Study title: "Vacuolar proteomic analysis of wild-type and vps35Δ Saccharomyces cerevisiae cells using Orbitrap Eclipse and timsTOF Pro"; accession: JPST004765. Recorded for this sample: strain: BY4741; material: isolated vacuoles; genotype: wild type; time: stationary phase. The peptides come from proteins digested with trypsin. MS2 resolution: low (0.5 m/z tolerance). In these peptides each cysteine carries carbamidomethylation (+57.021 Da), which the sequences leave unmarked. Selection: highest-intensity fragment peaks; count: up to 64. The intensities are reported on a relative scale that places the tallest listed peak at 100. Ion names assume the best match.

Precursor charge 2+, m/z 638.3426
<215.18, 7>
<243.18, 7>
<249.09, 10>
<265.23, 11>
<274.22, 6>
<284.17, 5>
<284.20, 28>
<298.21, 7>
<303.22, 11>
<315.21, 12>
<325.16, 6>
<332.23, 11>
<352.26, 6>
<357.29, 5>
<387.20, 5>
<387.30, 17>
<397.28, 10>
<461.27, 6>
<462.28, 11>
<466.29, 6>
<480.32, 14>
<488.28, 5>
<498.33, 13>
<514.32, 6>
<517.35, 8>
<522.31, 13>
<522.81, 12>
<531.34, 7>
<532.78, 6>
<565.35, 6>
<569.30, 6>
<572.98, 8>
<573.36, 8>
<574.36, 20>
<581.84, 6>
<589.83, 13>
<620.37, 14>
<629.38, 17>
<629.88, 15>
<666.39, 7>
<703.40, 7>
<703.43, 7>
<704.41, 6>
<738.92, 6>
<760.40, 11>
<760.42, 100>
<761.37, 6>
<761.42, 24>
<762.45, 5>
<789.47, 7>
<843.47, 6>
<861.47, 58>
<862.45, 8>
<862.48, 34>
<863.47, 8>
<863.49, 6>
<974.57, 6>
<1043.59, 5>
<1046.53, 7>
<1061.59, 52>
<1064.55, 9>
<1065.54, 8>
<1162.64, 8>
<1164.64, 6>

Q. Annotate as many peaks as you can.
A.
y3	332.23
y4	461.27
y5	574.36
y6	703.40
y6(2+)	352.26
y7	760.42
y8	861.47
y9	974.57
y10	1061.59
y10(2+)	531.34
y11	1162.64
y11(2+)	581.84
b2	215.18
b6	573.36
y3-17	315.21
y8-18	843.47
y10-18	1043.59
y10-18(2+)	522.31
b3-18	284.20
b4-18	397.28
b5-18	498.33
a3	274.22
a4	387.30
precursor-18(2+)	629.38
y7 M+1	761.37
y8 M+1	862.45

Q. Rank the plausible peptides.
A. ITSLTGELENAK
How sure: very high, 99%